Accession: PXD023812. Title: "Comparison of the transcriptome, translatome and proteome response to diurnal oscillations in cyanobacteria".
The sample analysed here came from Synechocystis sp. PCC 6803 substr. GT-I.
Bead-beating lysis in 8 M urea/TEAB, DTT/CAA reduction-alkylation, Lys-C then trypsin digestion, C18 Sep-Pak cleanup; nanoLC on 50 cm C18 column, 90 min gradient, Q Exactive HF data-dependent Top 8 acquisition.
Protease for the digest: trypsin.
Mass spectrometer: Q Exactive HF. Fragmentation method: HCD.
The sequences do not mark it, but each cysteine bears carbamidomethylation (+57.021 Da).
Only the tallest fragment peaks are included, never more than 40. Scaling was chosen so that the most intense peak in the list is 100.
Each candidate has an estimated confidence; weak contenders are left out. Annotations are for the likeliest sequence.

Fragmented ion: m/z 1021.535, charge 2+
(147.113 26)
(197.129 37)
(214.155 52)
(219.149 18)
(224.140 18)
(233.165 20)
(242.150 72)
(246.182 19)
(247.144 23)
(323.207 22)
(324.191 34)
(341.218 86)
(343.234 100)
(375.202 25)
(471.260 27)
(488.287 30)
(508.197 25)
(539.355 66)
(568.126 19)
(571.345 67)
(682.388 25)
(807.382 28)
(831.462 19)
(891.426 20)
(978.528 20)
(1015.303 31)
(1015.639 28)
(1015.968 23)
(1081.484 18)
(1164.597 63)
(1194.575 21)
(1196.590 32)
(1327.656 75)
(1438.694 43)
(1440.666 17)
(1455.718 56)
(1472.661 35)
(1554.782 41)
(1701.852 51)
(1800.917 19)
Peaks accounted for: y1 at 147.113, y2 at 246.182, y3 at 343.234, y5 at 539.355, y7 at 831.462, y8 at 978.528, y10 at 1164.597, y11 at 1327.656, y12 at 1455.718, y13 at 1554.782, y14 at 1701.852, y15 at 1800.917, b2 at 242.150, b3 at 341.218, b4 at 488.287, y12-NH3 at 1438.694, b2-H2O at 224.140, b3-H2O at 323.207, b3-NH3 at 324.191, b4-NH3 at 471.260, b10-NH3 at 1194.575, a2 at 214.155, internal-PV at 197.129, internal-VF-CO at 219.149, internal-VF at 247.144, internal-FVQ at 375.202
Best candidate: QLVFVQYGEFYEPVPVK - 0.99
Intensity explained: 73%; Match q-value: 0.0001; Protein: Slr0793 protein (slr0793, Q55934); Species: Synechocystis sp.; Measured neutral mass: 2041.055 Da